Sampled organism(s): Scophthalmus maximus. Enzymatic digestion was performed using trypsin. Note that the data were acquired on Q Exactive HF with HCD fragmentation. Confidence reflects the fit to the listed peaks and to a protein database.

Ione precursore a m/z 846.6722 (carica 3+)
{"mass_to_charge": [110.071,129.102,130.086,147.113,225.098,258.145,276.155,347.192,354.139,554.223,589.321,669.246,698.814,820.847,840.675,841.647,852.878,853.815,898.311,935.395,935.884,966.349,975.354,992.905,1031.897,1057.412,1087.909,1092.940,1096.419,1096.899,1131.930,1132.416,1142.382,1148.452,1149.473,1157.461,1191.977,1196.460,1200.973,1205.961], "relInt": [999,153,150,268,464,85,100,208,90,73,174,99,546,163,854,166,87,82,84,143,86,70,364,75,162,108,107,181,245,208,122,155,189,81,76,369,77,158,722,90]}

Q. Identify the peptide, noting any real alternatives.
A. HSEAEDNDEDERYDEDLEAEK (secure)

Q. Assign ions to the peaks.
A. 110.071 -> imm(H), 840.675 -> precursor-H2O+++, 1200.973 -> y_20++, 698.814 -> y_11++, 225.098 -> b_2, 1157.461 -> y_19++, 975.354 -> b_16++, 147.113 -> y_1, 1096.419 -> b_18++, 347.192 -> y_3, 1142.382 -> b_10, 1092.940 -> y_18++, 589.321 -> y_5, 820.847 -> y_13++, 1031.897 -> b_17++, 1196.460 -> b_20++, 129.102 -> y_1-H2O, 130.086 -> y_1-NH3, 935.395 -> y_15++, 1131.930 -> b_19++, 1057.412 -> y_17++, 1087.909 -> b_18-NH3++, 276.155 -> y_2, 669.246 -> b_6, 354.139 -> b_3, 258.145 -> y_2-H2O, 898.311 -> b_8, 1148.452 -> y_19-H2O++, 1191.977 -> y_20-H2O++, 992.905 -> y_16++, 554.223 -> b_5, 966.349 -> b_16-H2O++

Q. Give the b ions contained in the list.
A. b2, b3, b5, b6, b8, b10, b16, b17, b18, b19 and b20.

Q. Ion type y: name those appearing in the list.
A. y1, y2, y3, y5, y11, y13, y15, y16, y17, y18, y19 and y20.

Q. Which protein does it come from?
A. Glycogen [starch] synthase (gys1, A0A8D3D1B1), residues 668 to 688 (shared; other genes: 1).

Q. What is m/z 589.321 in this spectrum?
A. The ion at m/z 589.321 is y_5, corresponding to the last 5 residues (LEAEK), charge 1+.